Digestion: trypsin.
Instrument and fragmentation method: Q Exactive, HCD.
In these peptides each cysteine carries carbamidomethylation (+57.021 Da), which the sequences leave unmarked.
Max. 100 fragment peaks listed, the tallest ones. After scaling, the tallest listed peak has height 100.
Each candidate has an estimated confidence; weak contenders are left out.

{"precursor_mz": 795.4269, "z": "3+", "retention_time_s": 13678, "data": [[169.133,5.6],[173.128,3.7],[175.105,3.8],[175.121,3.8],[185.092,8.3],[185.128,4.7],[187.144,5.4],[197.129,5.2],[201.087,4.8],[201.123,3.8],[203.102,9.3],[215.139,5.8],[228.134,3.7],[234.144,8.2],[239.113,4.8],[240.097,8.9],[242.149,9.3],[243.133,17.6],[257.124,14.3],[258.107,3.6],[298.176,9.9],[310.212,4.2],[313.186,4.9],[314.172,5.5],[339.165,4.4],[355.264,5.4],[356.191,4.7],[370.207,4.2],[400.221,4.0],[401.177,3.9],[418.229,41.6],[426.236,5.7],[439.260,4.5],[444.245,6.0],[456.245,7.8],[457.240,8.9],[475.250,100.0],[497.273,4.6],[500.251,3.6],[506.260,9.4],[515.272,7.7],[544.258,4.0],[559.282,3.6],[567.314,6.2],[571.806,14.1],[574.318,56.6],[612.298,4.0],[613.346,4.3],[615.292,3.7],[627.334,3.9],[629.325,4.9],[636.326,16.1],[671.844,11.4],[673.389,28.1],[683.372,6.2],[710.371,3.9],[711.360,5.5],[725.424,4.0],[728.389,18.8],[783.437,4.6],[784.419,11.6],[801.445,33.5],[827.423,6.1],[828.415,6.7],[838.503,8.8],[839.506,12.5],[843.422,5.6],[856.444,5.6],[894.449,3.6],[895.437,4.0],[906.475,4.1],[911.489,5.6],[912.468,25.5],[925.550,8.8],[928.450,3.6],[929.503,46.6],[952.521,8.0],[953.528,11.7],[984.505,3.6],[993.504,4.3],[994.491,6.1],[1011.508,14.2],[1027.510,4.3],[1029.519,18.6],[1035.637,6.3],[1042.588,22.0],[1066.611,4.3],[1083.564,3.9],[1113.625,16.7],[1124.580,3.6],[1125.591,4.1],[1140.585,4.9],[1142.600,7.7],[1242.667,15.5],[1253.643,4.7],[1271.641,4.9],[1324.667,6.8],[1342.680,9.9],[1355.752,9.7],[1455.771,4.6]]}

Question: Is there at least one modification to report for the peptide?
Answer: Modifications to report: none.

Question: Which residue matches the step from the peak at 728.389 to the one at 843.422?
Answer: The observed gap, 115.033, agrees with the residue mass of aspartate (D), 115.027.

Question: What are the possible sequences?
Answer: TTLGAANVDSVLEAIQQVVGPSSK, 0.99

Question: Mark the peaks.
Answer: [(475.250, "y5"), (574.318, "y6"), (929.503, "y9"), (418.229, "y4"), (801.445, "y8"), (673.389, "y7"), (912.468, "y9-17"), (1042.588, "y10"), (728.389, "b8"), (1029.519, "b11"), (243.133, "LE internal"), (1113.625, "y11"), (1242.667, "y12"), (257.124, "QQ internal"), (1011.508, "b11-18"), (784.419, "y8-17"), (1342.680, "b14"), (298.176, "b3-18"), (1355.752, "y13"), (242.149, "IQ internal"), (203.102, "b2"), (457.240, "y5-18"), (185.092, "b2-18"), (234.144, "y2"), (1142.600, "b12"), (1324.667, "b14-18"), (444.245, "b5"), (215.139, "TL internal"), (426.236, "b5-18"), (911.489, "y9-18"), (843.422, "b9"), (711.360, "b8-17"), (314.172, "LEA internal"), (187.144, "TL-28 internal"), (197.129, "TL-18 internal"), (629.325, "b7"), (313.186, "AIQ internal"), (1271.641, "b13"), (201.087, "EA internal"), (185.128, "AI internal"), (356.191, "QQV internal"), (1253.643, "b13-18"), (1455.771, "b15"), (783.437, "y8-18"), (497.273, "b6-18"), (370.207, "IQQ internal"), (612.298, "b7-17"), (400.221, "y4-18"), (175.105, "a2"), (228.134, "QV internal")]